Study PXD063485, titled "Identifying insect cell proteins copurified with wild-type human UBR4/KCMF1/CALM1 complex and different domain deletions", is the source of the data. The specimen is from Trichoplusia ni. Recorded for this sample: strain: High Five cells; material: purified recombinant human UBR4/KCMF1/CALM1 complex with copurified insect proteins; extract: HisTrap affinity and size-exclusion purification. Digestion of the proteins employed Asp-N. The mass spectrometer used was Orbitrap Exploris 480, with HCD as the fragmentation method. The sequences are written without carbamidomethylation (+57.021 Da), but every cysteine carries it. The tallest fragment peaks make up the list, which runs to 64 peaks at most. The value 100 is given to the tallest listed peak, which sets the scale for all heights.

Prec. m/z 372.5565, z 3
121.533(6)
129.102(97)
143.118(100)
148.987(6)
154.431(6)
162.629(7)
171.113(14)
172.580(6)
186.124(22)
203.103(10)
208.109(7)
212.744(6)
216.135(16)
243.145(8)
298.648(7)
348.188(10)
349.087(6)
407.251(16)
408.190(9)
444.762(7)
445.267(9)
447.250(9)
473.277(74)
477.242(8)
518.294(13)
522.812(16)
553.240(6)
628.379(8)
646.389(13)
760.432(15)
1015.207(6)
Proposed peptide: AVGKNKGLSKGG [99%]
PTMs: none; Elemental formula: C47H86N16O15; Species: Trichoplusia ni; Precursor neutral mass: 1114.648 Da; Specificity: one end was not made by the enzyme; Residues whose order the peaks leave open: G7-L8, S9-G12
Fragment ions:
  143.118 a2
  171.113 b2
  186.124 int(GK)
  216.135 int(SK)
  243.145 y3-H2O
  348.188 y4
  444.762 y9^2
  473.277 y10^2
  518.294 y6
  522.812 y11^2
  628.379 y7-H2O
  646.389 y7
  760.432 y8